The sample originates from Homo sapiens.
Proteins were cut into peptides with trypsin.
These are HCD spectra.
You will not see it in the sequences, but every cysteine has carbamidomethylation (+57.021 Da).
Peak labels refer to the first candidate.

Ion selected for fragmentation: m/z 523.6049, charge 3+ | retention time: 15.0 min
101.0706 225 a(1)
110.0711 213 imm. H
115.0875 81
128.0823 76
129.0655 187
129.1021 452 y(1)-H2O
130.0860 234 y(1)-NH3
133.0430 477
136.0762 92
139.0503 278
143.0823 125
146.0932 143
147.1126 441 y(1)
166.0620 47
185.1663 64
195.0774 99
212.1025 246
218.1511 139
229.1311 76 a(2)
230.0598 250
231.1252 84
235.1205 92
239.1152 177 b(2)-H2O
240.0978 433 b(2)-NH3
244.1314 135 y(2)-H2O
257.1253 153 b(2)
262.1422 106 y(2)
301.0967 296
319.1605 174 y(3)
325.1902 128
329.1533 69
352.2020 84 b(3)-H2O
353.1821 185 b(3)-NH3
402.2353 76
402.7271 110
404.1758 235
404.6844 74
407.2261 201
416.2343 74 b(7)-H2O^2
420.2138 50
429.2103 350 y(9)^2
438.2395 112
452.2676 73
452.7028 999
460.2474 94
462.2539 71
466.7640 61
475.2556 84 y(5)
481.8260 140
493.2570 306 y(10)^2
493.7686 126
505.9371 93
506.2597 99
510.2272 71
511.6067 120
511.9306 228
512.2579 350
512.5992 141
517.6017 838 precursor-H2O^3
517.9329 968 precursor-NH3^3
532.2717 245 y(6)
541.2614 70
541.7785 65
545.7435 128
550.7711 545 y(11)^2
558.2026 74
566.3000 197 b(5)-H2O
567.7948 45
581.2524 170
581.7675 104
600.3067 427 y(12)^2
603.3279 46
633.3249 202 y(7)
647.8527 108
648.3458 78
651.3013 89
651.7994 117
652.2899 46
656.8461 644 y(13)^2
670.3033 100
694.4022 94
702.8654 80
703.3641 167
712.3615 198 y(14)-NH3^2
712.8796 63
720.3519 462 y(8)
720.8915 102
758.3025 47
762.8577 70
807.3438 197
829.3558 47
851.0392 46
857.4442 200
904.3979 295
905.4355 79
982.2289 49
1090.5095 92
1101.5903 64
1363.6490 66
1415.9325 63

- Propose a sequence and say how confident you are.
  * QQLVDKHSTGGVGDK (confident)

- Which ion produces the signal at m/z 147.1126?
  Ion: y(1). m/z: 147.1126. Corresponds to the last residue (K), charge 1+.

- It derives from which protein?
  Thymidine phosphorylase (TYMP, P19971), residues 110 to 124.

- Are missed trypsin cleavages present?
  The enzyme failed to cut after K6, giving a count of 1.

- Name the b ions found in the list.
  b2.